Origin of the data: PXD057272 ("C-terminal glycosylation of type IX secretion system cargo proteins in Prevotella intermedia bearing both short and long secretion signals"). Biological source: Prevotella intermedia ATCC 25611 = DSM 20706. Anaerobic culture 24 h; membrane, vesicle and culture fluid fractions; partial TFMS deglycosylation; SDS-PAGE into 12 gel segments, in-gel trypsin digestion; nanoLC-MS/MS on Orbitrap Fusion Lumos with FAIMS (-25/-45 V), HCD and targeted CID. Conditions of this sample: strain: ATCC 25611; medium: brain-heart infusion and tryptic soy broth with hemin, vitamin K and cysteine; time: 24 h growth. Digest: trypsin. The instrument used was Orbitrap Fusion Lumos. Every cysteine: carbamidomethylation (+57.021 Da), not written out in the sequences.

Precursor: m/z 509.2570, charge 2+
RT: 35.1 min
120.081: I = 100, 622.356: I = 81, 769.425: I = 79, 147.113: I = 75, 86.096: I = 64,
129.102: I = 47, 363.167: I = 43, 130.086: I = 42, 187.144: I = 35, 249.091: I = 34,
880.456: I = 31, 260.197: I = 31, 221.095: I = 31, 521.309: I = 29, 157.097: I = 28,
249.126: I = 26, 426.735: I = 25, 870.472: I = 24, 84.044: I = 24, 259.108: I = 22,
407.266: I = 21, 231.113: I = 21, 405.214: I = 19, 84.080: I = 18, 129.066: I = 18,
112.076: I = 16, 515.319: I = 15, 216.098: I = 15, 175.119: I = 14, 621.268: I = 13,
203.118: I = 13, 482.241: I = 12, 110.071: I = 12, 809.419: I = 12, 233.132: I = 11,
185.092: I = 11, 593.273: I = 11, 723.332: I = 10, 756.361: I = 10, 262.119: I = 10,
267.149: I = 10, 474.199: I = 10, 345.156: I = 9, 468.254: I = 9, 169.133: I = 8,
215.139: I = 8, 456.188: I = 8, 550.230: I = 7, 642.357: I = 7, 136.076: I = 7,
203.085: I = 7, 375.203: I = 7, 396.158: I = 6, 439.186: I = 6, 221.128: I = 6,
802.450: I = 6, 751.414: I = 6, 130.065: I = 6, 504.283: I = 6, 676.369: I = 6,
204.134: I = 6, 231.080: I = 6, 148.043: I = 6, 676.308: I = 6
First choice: M(ox)TFTNFIK (0.99)
Monoisotopic mass: 1016.5001 Da
Precursor mass error: -0.6 ppm
Intensity explained: 62%
Bonds covered: 7 of 7
Residues whose order the peaks leave open: none
Interpreted peaks: {"y_1": 147.113, "y_2": 260.197, "y_3": 407.266, "y_4": 521.309, "y_5": 622.356, "y_6": 769.425, "y_7": 870.472, "b_2": 249.091, "b_3": 396.158, "y_1-H2O": 129.102, "y_1-NH3": 130.086, "y_4-NH3": 504.283, "y_6-H2O": 751.414, "y_7-H2O(2+)": 426.735, "b_2-CH4SO": 185.092, "b_2-H2O": 231.080, "a_2": 221.095, "TN internal": 216.098, "NF internal": 262.119, "FTN-H2O internal": 345.156, "FTN internal": 363.167, "NFI internal": 375.203, "K-NH3 immonium": 84.080, "L/I immonium": 86.096, "F immonium": 120.081}